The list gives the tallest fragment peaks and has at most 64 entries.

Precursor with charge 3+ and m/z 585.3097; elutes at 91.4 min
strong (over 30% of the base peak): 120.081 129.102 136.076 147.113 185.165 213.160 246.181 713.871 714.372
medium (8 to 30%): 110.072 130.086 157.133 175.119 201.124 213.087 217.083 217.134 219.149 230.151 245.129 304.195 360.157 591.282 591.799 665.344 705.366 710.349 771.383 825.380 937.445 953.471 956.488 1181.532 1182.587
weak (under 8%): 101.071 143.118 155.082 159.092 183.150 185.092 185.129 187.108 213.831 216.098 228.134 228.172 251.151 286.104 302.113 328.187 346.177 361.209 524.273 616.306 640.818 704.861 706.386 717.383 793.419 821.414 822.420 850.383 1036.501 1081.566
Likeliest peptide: IVDPFTKKDWYDVK
Confidence: near certain
Precursor mass error: -0.8 ppm
Intensity explained: 69%
Bonds covered: 11 of 13
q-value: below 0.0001
From protein: Small ribosomal subunit protein eS1 (DPMN_115966, A0A9D4KNV9)
Protein positions: 21-34
Residues the ladder does not order: I1-V2, F5-T6
Fragment annotation: 185.165: a2; 246.181: y2; 129.102: y1-H2O; 120.081: imm F; 714.372: y11 2+ isotope; 147.113: y1; 713.871: y11 2+; 213.160: b2; 136.076: imm Y; 130.086: y1-NH3; 953.471: y7; 217.134: int(PF-CO); 245.129: int(PF); 710.349: y5; 771.383: y12 2+; 825.380: y6; 665.344: y10 2+; 230.151: int(TK); 213.087: int(DP); 705.366: y11-H2O 2+ isotope; 360.157: int(DPF); 228.172: y2-H2O; 704.861: y11-H2O 2+; 185.092: int(DP-CO); 524.273: y4; 361.209: y3; 346.177: int(PFT); 159.092: imm W; 1081.566: y8; 302.113: int(DW); 328.187: b3

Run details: This sample is of Dreissena rostriformis bugensis origin. Protease for the digest: trypsin. Run on Q Exactive HF-X.